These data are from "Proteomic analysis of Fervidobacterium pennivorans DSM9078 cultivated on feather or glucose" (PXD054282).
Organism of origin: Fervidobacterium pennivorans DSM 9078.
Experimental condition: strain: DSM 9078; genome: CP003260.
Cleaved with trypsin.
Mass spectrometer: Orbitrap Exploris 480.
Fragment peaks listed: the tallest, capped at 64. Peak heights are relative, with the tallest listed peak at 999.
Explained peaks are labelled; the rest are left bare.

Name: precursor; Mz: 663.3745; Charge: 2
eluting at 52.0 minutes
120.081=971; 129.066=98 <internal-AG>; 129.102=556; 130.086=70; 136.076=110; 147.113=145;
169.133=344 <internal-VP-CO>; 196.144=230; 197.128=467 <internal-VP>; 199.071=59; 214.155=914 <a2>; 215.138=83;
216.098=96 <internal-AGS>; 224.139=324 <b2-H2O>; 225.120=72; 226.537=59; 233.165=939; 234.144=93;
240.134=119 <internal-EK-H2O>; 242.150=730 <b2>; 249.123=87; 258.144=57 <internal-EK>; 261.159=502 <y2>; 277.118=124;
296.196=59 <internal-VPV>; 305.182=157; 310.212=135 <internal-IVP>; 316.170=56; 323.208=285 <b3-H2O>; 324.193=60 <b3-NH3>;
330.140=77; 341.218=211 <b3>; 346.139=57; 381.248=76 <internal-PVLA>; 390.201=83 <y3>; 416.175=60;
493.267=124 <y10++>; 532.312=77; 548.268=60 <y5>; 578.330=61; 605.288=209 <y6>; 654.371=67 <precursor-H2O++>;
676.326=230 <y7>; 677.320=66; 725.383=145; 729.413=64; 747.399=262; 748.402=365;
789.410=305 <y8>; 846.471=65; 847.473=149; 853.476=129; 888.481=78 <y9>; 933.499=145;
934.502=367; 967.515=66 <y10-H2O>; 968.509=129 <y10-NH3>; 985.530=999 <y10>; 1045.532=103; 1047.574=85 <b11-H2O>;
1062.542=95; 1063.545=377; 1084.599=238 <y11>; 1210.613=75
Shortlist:
1. QIVPVLAGSAEKN (confidence 0.99)
Elemental formula: C58H100N16O19
Error: -0.5 ppm
Share of listed intensity explained: 52%
Cleavages seen: 9 of 12
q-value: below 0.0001
Source protein: Elongation factor G (Ferpe_0029, H9U9J8)
Protein positions: 238-250
Species: Fervidobacterium pennivorans
Precursor neutral mass: 1324.734 Da
Cleavage: one end was not made by the enzyme
Order not shown by the fragments: Q1-I2, S9-A10, K12-N13